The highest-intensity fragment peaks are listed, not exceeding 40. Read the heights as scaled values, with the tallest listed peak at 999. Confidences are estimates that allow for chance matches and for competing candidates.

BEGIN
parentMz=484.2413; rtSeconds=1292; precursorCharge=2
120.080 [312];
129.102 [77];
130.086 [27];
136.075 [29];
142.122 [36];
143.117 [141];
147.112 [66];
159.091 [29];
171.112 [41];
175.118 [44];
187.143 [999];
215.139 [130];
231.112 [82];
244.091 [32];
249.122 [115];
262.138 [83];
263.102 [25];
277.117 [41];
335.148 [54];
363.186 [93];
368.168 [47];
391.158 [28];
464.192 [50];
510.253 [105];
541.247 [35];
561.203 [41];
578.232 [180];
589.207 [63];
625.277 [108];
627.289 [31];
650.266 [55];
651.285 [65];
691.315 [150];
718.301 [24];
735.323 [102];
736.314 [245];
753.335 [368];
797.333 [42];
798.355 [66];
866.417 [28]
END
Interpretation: TIQDFTDK
Posterior probability: 0.99
Chemical formula: C42H66N10O16
Theoretical neutral mass: 966.4658 Da
Error: +2.3 ppm
Intensity explained: 72%
Protein: HoloCentric chromosome binding Protein (hcp-1, O76447)
Neutral mass: 966.468 Da
Order taken from the database: none
Peak labels:
120.080 → imm(F)
129.102 → y1-18
130.086 → y1-17
147.112 → y1
187.143 → a2
215.139 → b2
231.112 → internal FT-18
244.091 → internal QD
249.122 → internal FT
262.138 → y2
263.102 → internal DF
363.186 → y3
368.168 → y6-18^2+
391.158 → internal QDF
510.253 → y4
625.277 → y5
735.323 → y6-18
736.314 → y6-17
753.335 → y6
866.417 → y7

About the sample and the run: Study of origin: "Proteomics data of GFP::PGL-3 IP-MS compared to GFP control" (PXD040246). The sample originates from Caenorhabditis elegans. Recorded for this sample: material: embryos; treatment: heat stress (26 °C); extract: GFP-Trap immunoprecipitation. The proteins had been digested by trypsin. The instrument in this experiment was Orbitrap Exploris 480; ions were fragmented by HCD.